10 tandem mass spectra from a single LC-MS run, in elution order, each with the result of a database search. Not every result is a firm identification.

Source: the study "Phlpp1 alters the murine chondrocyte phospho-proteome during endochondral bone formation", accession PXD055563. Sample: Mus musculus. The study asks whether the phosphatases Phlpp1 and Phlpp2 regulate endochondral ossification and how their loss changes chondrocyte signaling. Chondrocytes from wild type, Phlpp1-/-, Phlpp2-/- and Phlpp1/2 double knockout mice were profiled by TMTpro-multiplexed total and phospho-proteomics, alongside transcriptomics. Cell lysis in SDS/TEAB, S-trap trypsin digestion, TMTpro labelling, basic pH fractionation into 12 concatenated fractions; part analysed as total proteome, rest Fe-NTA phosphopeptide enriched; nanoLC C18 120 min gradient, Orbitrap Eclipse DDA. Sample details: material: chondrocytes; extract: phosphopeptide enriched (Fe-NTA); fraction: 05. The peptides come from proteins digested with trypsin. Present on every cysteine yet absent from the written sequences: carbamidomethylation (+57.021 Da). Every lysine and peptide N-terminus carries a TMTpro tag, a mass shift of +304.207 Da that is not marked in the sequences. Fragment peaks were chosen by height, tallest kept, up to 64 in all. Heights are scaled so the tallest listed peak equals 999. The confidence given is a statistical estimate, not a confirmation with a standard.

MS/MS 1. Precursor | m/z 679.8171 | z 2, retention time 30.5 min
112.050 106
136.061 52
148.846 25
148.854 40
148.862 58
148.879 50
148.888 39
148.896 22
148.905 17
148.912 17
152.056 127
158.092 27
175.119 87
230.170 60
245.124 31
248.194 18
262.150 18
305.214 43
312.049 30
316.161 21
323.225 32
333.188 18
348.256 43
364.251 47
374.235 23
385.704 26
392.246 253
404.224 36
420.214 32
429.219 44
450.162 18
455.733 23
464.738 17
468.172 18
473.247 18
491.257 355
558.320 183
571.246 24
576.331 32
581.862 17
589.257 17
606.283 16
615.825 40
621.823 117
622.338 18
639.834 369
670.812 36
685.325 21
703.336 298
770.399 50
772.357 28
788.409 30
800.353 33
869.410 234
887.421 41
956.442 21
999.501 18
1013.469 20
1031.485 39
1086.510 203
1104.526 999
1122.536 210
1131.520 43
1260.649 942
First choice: SPS[+79.9663]PDSAASR - secure, 98%
Calculated monoisotopic mass: 1357.6200 Da
Matched intensity: 31%
Bonds covered: 8 of 9
Fragment assignments: 175.119: y(1) | 262.150: y(2) | 333.188: y(3) | 404.224: y(4) | 491.257: y(5) | 606.283: y(6) | 703.336: y(7) | 392.246: b(1) | 158.092: y(1)-NH3 | 245.124: y(2)-NH3 | 316.161: y(3)-NH3 | 473.247: y(5)-H2O | 589.257: y(6)-NH3 | 685.325: y(7)-H2O | 772.357: y(8)-H3PO4 | 869.410: y(9)-H3PO4 | 558.320: b(3)-H3PO4 | 770.399: b(5)-H3PO4 | 999.501: b(8)-H3PO4 | 364.251: a(1) | 670.812: precursor-H2O++ | 305.214: whole tag

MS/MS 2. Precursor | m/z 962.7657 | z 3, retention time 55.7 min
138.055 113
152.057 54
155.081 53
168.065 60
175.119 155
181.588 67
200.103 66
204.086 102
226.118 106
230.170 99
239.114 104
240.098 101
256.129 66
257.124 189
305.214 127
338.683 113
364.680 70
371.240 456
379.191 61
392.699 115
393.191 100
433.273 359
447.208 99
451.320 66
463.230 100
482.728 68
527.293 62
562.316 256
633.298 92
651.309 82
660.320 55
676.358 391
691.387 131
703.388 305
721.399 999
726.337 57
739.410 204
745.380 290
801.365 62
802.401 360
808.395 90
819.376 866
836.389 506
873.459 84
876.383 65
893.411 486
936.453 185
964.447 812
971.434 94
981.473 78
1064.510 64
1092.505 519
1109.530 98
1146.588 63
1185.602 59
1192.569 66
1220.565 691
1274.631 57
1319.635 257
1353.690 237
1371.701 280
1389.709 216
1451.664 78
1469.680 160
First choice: unknown

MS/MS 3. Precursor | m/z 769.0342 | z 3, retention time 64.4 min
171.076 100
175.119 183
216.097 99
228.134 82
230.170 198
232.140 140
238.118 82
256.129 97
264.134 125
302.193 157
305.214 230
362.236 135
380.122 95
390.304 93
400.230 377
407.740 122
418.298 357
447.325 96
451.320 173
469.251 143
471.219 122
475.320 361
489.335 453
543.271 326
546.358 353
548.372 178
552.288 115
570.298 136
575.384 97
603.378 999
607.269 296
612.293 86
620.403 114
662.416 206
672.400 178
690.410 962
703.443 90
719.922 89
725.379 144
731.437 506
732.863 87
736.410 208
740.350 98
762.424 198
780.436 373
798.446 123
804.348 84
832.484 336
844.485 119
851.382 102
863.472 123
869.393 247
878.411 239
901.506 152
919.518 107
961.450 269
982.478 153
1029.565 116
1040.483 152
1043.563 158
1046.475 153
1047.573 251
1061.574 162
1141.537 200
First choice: LAGGQTSQPTT[+79.9663]PLTS[+79.9663]PQR picked at isotope +1 - probable, 95%
Calculated monoisotopic mass: 2303.0884 Da
Matched intensity: 46%
Bonds covered: 11 of 17
Fragment assignments: 175.119: y(1) | 400.230: y(3) | 878.411: y(7) | 418.298: b(1) | 489.335: b(2) | 546.358: b(3) | 603.378: b(4) | 731.437: b(5) | 832.484: b(6) | 919.518: b(7) | 1047.573: b(8) | 469.251: y(4)-H3PO4 | 570.298: y(5)-H3PO4 | 780.436: y(7)-H3PO4 | 961.450: y(8)-H3PO4 | 901.506: b(7)-H2O | 1029.565: b(8)-H2O | 390.304: a(1) | 575.384: a(4) | 703.443: a(5) | 216.097: internal SQ | 380.122: internal PTT[+79.9663] | 305.214: whole tag

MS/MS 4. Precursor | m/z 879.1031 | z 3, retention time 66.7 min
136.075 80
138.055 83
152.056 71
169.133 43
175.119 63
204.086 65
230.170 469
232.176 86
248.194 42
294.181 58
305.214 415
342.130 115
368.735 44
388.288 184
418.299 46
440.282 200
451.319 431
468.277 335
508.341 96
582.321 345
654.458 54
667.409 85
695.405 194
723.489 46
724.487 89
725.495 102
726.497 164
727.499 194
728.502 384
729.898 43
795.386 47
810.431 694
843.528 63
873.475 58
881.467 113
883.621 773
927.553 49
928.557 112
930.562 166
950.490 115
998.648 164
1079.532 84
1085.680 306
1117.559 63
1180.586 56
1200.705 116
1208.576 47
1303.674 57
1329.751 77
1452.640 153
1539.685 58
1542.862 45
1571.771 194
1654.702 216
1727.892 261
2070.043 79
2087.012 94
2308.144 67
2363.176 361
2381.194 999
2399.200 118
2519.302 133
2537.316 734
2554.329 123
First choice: YNLDASEEEDS[+79.9663]N[+0.9840]KK - probable, 85%; or another sequence or form - outside chance, 15%
Calculated monoisotopic mass: 2634.2884 Da
Matched intensity: 43%
Bonds covered: 8 of 13
Fragment assignments: 451.319: y(1) | 883.621: y(2) | 998.648: y(3) | 468.277: b(1) | 582.321: b(2) | 695.405: b(3) | 810.431: b(4) | 881.467: b(5) | 1727.892: y(10)-H3PO4 | 2070.043: y(13)-H3PO4 | 950.490: b(6)-H2O | 1079.532: b(7)-H2O | 1208.576: b(8)-H2O | 1452.640: b(10)-H2O | 1539.685: b(11)-H3PO4 | 1654.702: b(12)-H3PO4 | 2087.012: b(13)-H3PO4 | 440.282: a(1) | 667.409: a(3) | 136.075: immonium Y | 305.214: whole tag

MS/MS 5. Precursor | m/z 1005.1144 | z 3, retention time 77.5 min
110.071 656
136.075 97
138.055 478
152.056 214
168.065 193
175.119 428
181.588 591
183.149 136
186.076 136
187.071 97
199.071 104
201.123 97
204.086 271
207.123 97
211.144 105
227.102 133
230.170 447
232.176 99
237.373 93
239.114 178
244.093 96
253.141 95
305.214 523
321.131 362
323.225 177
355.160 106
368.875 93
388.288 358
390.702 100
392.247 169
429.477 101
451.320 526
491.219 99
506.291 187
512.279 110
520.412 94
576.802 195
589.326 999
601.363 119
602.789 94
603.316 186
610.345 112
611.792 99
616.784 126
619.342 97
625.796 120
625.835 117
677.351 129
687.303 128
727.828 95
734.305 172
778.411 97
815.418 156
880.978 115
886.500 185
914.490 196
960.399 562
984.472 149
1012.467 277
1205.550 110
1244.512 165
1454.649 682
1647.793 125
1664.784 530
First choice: SNT[+79.9663]PEVHTPLPISQS[+79.9663]PENESNDR picked at isotope +1 - probable, 90%; or SNT[+79.9663]PEVHTPLPIS[+79.9663]QSPENESNDR picked at isotope +1 - outside chance, 5%
Calculated monoisotopic mass: 3011.3235 Da
Matched intensity: 53%
Bonds covered: 9 of 22
Fragment assignments (top candidate): 175.119: y(1) | 491.219: y(4) | 734.305: y(6) | 960.399: y(8) | 392.247: b(1) | 506.291: b(2) | 687.303: b(3) | 1012.467: b(6) | 625.796: b(8)++ | 1244.512: y(11)-H3PO4 | 1454.649: y(13)-H3PO4 | 727.828: y(13)-H3PO4++ | 1664.784: y(15)-H3PO4 | 589.326: b(3)-H3PO4 | 815.418: b(5)-H3PO4 | 914.490: b(6)-H3PO4 | 576.802: b(8)-H3PO4++ | 616.784: b(8)-H2O++ | 984.472: a(6) | 183.149: internal PL-CO | 201.123: internal IS | 211.144: internal PL | 227.102: internal PE | 239.114: internal HT | 244.093: internal EN | 110.071: immonium H | 305.214: whole tag

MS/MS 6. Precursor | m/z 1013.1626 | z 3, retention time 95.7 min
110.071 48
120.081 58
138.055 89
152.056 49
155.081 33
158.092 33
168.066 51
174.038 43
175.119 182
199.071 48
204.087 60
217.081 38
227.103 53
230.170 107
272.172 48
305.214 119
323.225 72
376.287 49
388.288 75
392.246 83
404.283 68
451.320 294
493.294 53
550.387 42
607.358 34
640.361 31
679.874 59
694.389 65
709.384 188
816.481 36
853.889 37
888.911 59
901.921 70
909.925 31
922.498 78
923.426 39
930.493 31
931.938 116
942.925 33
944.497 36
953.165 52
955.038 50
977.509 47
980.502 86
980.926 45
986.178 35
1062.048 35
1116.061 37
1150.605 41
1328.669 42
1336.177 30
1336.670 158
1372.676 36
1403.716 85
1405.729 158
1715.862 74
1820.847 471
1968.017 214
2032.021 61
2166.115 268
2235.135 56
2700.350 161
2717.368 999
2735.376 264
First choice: STFS[+79.9663]PTPRPEM[+15.9949]PGTVEVESTFLAR picked at isotope +1 - favoured, 80%; or STFSPT[+79.9663]PRPEM[+15.9949]PGTVEVESTFLAR picked at isotope +1 - outside chance, 10%
Fragment assignments (top candidate): 175.119: y(1) | 607.358: y(5) | 694.389: y(6) | 922.498: y(8) | 1150.605: y(10) | 1405.729: y(13) | 2032.021: y(18) | 392.246: b(1) | 493.294: b(2) | 640.361: b(3) | 158.092: y(1)-NH3 | 1968.017: y(18)-CH4SO | 2166.115: y(20)-CH4SO | 709.384: b(4)-H3PO4 | 120.081: immonium F | 305.214: whole tag

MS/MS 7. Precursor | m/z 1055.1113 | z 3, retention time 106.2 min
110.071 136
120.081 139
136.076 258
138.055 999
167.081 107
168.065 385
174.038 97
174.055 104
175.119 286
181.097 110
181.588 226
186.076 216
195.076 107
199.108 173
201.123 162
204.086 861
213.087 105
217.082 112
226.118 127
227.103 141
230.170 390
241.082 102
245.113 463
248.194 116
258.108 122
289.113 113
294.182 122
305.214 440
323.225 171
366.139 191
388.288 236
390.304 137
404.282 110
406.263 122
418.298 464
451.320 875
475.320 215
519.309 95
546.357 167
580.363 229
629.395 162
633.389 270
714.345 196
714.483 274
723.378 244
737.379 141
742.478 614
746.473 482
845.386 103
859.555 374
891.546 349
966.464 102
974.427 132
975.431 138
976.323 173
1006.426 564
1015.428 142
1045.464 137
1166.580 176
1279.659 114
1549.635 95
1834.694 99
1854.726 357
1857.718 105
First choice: DMYMEAEGGDGYM[+15.9949]APENGYLMEAAPE picked at isotope +2 - outside chance, 35%; or DMYMEAEGGDGYMAPENGYLM[+15.9949]EAAPE picked at isotope +2 - outside chance, 20%; or another sequence or form - uncertain, 45%
Fragment assignments (top candidate): 245.113: y(2) | 714.345: b(3) | 845.386: b(4) | 974.427: b(5) | 1045.464: b(6) | 227.103: y(2)-H2O | 136.076: immonium Y | 305.214: whole tag | 975.431: b(5) M+1

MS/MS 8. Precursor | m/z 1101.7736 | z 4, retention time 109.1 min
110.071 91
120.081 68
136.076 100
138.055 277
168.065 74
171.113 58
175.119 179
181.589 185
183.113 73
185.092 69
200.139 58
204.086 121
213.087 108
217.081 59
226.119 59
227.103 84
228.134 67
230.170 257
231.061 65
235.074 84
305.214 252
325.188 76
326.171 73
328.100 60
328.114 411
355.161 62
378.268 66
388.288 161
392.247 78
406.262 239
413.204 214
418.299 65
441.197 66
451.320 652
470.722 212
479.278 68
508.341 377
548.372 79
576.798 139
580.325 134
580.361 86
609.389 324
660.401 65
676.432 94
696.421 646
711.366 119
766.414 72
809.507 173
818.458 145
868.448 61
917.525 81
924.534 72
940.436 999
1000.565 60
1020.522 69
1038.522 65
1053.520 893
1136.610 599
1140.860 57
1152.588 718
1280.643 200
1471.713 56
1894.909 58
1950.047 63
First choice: SM[+15.9949]S[+79.9663]MNDLVQSMVLAGGQWTGSTENLEVPDDISTGK picked at isotope +2 - outside chance, 10%; or SMS[+79.9663]M[+15.9949]NDLVQSMVLAGGQWTGSTENLEVPDDISTGK picked at isotope +2 - outside chance, 10%; or SM[+15.9949]S[+79.9663]MN[+0.9840]DLVQSMVLAGGQWTGSTENLEVPDDISTGK picked at isotope +1 - outside chance, 10%; or SM[+15.9949]S[+79.9663]MNDLVQSMVLAGGQWTGSTEN[+0.9840]LEVPDDISTGK picked at isotope +1 - outside chance, 10%; or another sequence or form - uncertain, 60%
Fragment assignments (top candidate): 451.320: y(1) | 508.341: y(2) | 609.389: y(3) | 696.421: y(4) | 809.507: y(5) | 924.534: y(6) | 1136.610: y(8) | 392.247: b(1) | 326.171: internal EVP | 328.114: internal PDD | 441.197: internal EVPD | 305.214: whole tag

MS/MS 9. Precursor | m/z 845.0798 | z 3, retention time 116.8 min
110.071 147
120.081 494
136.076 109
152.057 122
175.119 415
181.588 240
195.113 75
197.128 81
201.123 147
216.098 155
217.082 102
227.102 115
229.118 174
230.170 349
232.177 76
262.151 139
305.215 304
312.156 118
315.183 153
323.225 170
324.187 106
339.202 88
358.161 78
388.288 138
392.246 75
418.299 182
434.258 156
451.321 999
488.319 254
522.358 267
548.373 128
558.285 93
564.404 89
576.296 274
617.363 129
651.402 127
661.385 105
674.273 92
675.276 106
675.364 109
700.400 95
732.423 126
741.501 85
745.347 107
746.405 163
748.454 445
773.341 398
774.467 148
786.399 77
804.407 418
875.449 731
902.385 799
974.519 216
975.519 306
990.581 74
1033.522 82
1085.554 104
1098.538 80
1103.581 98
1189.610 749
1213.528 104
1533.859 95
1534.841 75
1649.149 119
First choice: SS[+79.9663]DVELDTLSQVEEESLLR - secure, 98%
Calculated monoisotopic mass: 2532.2169 Da
Matched intensity: 43%
Bonds covered: 11 of 18
Fragment assignments: 175.119: y(1) | 488.319: y(4) | 617.363: y(5) | 746.405: y(6) | 875.449: y(7) | 974.519: y(8) | 1189.610: y(10) | 392.246: b(1) | 674.273: b(3) | 773.341: b(4) | 902.385: b(5) | 1085.554: y(9)-NH3 | 576.296: b(3)-H3PO4 | 675.364: b(4)-H3PO4 | 804.407: b(5)-H3PO4 | 1213.528: b(8)-H2O | 745.347: a(4) | 358.161: internal ELD | 305.215: whole tag

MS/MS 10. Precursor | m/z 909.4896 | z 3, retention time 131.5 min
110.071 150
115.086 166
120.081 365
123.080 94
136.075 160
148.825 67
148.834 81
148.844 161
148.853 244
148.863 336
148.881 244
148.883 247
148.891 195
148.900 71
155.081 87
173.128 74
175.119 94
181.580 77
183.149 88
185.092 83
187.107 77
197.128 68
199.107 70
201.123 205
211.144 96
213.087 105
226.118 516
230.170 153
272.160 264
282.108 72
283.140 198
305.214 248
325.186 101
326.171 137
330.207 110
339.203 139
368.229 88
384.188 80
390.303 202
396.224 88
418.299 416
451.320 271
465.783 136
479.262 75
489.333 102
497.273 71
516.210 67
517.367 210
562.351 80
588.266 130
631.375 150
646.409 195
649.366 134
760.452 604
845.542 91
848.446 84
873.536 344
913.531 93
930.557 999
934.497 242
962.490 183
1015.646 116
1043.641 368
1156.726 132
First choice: IVENLGILT[+79.9663]GPQLFS[+79.9663]LN[+0.9840]K picked at isotope +1 - uncertain, 45%; or IVENLGILT[+79.9663]GPQ[+0.9840]LFS[+79.9663]LNK picked at isotope +1 - outside chance, 35%; or IVENLGILT[+79.9663]GPQLFS[+79.9663]LNK picked at isotope +2 - outside chance, 10%
Fragment assignments (top candidate): 451.320: y(1) | 418.299: b(1) | 517.367: b(2) | 646.409: b(3) | 760.452: b(4) | 873.536: b(5) | 930.557: b(6) | 1043.641: b(7) | 1156.726: b(8) | 913.531: b(6)-NH3 | 390.303: a(1) | 845.542: a(5) | 1015.646: a(7) | 283.140: internal GPQ | 339.203: internal PQL | 396.224: internal GPQL | 120.081: immonium F | 305.214: whole tag